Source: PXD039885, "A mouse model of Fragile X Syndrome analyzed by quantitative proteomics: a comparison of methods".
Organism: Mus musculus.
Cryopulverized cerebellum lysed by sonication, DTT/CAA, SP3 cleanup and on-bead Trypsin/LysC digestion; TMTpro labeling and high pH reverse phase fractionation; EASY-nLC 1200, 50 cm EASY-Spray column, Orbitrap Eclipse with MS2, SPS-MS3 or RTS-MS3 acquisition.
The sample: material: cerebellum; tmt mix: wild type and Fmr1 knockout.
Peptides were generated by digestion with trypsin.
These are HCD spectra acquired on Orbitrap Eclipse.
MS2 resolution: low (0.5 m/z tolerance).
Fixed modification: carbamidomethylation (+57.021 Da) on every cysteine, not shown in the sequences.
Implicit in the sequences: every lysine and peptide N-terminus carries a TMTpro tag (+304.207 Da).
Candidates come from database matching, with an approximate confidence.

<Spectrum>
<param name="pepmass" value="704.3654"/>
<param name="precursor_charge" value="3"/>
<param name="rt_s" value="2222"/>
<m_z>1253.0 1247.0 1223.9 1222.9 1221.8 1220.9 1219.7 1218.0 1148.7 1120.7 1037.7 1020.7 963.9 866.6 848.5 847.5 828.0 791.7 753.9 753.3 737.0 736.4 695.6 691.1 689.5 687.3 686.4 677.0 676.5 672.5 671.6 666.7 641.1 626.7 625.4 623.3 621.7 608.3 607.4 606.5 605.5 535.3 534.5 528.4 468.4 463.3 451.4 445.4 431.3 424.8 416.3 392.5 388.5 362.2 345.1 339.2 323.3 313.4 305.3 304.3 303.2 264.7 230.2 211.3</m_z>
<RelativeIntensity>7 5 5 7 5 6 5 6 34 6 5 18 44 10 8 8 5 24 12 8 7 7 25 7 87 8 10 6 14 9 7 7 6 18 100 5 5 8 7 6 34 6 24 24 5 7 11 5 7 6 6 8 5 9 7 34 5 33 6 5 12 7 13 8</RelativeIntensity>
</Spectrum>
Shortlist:
1) SAAAADGGDQPLQPPGAAGR: very high
Mods: only the fixed ones
Molecular formula: C82[13C]7H144N26[15N]2O31
Monoisotopic mass: 2110.0728 Da
Explained intensity: 46%
Backbone bonds with an ion: 14 of 19
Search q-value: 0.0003
Protein: XK-related protein 6 (Xkr6, E9Q6C8)
Measured neutral mass: 2110.074 Da
Marked peaks: 303.2 is y(3) | 313.4 is y(7)++ | 392.5 is b(1) | 431.3 is y(5) | 445.4 is b(2)-H2O | 463.3 is b(2) | 528.4 is y(6) | 534.5 is b(3) | 535.3 is b(3) iso1 | 605.5 is b(4) | 606.5 is b(4) iso1 | 607.4 is y(7)-H2O | 625.4 is y(7) | 676.5 is b(5) | 753.9 is y(16)++ | 791.7 is b(6) | 848.5 is b(7) | 866.6 is y(9) | 1020.7 is b(9) | 1148.7 is b(10)